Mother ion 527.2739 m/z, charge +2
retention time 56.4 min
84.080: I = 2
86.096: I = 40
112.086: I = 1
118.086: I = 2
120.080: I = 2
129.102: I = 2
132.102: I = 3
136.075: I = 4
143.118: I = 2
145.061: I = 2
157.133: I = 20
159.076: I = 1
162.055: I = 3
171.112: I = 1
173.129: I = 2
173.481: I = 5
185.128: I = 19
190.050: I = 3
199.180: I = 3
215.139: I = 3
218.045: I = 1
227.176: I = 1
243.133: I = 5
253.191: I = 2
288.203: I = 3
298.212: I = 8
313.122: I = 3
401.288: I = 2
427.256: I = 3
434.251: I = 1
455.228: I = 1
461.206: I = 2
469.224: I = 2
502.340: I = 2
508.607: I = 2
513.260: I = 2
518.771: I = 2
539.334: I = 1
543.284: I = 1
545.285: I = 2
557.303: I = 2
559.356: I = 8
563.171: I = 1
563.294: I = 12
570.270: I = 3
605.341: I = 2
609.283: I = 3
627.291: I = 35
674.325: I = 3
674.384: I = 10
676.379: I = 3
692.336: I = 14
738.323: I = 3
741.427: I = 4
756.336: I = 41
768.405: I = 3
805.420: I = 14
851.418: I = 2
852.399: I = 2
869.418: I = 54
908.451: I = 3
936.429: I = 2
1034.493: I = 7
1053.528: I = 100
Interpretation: ALLEGTRFM(ox) (near certain, 99%)
Chemical formula: C46H76N12O14S; Mass error: +0.7 ppm; Bonds covered: 6 of 8; Measured neutral mass: 1052.533 Da
What each peak is: y2 +FM(ox) (313.122) | y3 +R (469.224) | y4 +T (570.270) | y5 +G (627.291) | y6 +E (756.336) | y7 +L (869.418) | b2 +AL (185.128) | b3 +L (298.212) | b4 +E (427.256) | b7 +GTR (741.427) | y5-CH4SO (563.294) | y5-H2O (609.283) | y6-CH4SO (692.336) | y6-H2O (738.323) | y7-CH4SO (805.420) | y7-NH3 (852.399) | a2 (157.133) | GT internal (159.076) | LL-CO internal (199.180) | LE-CO internal (215.139) | LL internal (227.176) | LE internal (243.133) | L/I immonium (86.096) | R-NH3 immonium (112.086) | F immonium (120.080)

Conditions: Organism(s): Homo sapiens. Sample conditions: run type: fraction series; strain: SK-N-MC expressing HLA-A*02:01; material: cells; health: Ewing sarcoma; treatment: untreated; extract: HLA class I peptides (bb7.2 immunoprecipitation); fraction: 5. These are peptides measured without any protease digest. MS/MS acquired on Orbitrap Fusion.